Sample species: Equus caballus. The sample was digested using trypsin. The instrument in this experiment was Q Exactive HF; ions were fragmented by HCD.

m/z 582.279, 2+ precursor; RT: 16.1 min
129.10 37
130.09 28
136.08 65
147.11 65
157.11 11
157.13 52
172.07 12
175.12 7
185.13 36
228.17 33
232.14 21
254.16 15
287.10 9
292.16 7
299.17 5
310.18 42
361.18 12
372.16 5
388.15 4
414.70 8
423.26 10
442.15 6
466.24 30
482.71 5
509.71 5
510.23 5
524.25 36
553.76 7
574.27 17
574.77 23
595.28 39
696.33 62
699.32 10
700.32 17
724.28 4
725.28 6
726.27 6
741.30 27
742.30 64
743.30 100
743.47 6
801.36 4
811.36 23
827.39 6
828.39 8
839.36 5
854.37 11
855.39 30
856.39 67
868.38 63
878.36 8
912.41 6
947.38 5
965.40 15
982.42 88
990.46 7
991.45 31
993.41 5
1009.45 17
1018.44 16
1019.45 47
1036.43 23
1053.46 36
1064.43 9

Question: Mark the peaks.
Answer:
147.11  y1
310.18  y2
423.26  y3
254.16  b2
466.24  b4
741.30  b6
129.10  y1-18
130.09  y1-17
292.16  y2-18
724.28  b6-17
136.08  imm. Y

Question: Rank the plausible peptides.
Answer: RPPN(deam)C(cam)DIYK (prob. 95%)

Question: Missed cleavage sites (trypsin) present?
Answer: None present.